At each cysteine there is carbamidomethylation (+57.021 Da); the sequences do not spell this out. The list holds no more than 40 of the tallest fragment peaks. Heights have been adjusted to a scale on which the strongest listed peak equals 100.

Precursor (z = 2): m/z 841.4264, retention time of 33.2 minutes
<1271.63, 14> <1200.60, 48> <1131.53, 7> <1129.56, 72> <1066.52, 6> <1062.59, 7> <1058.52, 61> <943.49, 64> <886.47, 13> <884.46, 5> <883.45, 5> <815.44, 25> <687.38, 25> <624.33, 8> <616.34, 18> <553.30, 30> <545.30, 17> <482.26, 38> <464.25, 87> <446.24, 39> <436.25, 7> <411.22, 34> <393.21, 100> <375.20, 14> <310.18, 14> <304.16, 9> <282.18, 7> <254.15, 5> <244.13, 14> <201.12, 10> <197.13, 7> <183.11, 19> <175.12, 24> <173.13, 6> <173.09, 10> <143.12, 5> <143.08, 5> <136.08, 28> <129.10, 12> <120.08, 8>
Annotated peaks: y1 175.12 | y2 304.16 | y3 375.20 | y4 446.24 | y5 545.30 | y6 616.34 | y7 687.38 | y8 815.44 | y9 886.47 | y10 943.49 | y11 1058.52 | y12 1129.56 | y13 1200.60 | y14 1271.63 | b3 310.18 | b4 411.22 | b5 482.26 | b6 553.30 | b7 624.33 | b12 1066.52 | b4-18 393.21 | b5-18 464.25 | a2 183.11 | a3 282.18 | internal-AA 143.08 | internal-TA 173.09 | internal-VT-28 173.13 | internal-VT 201.12 | internal-TAA 244.13
Match: (-17.03)-QVVTAAADGAQAAVAAER
How sure: high, 99%
Molecular formula: C70H116N22O26 | Error: -2.9 ppm | Backbone bonds with an ion: 15 of 17 | Protein: Thioredoxin reductase (trxB1, B5Y741) | Residues: 284-301 | Species: Coprothermobacter proteolyticus

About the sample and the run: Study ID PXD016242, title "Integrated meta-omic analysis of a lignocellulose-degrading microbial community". Sample details: organism: SEM1b microbial consortium (Ruminiclostridium thermocellum, Coprothermobacter proteolyticus, Methanothermobacter thermautotrophicus and others); material: cells from culture; medium: spruce cellulose medium; time: 13 h. The proteins were cleaved with trypsin. The measurements used Q Exactive as the mass spectrometer and HCD for fragmentation.